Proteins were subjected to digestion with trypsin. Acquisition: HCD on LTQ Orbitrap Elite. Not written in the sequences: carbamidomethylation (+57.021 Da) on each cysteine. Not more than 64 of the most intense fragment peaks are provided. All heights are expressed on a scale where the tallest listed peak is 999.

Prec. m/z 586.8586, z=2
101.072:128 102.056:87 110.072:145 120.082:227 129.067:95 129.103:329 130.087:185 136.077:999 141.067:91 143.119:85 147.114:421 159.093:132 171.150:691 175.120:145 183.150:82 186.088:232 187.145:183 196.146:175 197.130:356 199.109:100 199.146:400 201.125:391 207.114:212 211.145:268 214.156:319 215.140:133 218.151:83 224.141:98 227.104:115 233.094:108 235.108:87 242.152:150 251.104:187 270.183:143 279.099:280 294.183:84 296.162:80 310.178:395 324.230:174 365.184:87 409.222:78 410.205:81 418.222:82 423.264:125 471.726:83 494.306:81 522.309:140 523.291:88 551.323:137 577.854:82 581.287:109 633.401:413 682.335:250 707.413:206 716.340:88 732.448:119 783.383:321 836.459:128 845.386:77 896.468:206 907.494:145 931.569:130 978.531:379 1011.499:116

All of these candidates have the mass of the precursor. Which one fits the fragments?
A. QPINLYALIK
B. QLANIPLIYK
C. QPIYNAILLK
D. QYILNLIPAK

Candidate B. The b and y ions that match come to 1 for A, 6 for B, 1 for C and 2 for D.

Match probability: 99%
Interpreted peaks: 101.072 a1+; 129.103 y1-H2O+; 130.087 y1-NH3+; 136.077 immonium Y; 147.114 y1+; 214.156 a2+; 224.141 b2-H2O+; 242.152 b2+; 296.162 b3-NH3+; 310.178 y2+; 324.230 internal-IPL; 409.222 b4-H2O+; 410.205 b4-NH3+; 423.264 y3+; 522.309 b5-H2O+; 523.291 b5-NH3+; 577.854 precursor-H2O++; 633.401 y5+; 732.448 b7-H2O+; 931.569 y8+
Probable co-eluting peptide: YDLTTYWGR (2+, m/z 587.78): 175.120 y1+; 279.099 b2+; 418.222 y3+; 581.287 y4+; 682.335 y5+; 783.383 y6+; 896.468 y7+; 1011.499 y8+